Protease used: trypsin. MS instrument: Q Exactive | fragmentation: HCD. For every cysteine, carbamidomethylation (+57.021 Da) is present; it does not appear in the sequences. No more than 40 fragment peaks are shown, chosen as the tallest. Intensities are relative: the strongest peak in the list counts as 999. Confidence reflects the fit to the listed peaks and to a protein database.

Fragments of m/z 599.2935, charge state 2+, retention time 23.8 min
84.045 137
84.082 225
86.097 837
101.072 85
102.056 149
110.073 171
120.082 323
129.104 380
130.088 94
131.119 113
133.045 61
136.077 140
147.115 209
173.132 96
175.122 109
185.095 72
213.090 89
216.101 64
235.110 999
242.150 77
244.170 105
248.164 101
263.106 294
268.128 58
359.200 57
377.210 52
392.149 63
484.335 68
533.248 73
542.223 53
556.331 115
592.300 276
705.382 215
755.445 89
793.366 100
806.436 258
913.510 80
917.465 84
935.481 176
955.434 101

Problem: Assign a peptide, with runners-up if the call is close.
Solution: DFETLSQETK
Confidence in the match: 0.99
Lower-ranked matches: none

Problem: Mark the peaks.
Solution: 84.045 (imm. E-H2O) | 84.082 (imm. K-NH3) | 86.097 (imm. L/I) | 101.072 (imm. Q) | 102.056 (imm. E) | 120.082 (imm. F) | 129.104 (y1-H2O) | 130.088 (y1-NH3) | 147.115 (y1) | 216.101 (int(SQ)) | 235.110 (a2) | 248.164 (y2) | 263.106 (b2) | 359.200 (y3-H2O) | 377.210 (y3) | 392.149 (b3) | 592.300 (y5) | 705.382 (y6) | 806.436 (y7) | 917.465 (y8-H2O) | 935.481 (y8)

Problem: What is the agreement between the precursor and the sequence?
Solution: Using the theoretical m/z of 599.2853, one obtains an error of +13.6 ppm.

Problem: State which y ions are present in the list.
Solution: y1, y2, y3, y5, y6, y7 and y8.

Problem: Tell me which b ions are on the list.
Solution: b2 and b3.

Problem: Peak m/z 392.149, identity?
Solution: m/z 392.149 is b3: the first 3 residues (DFE), charge 1+.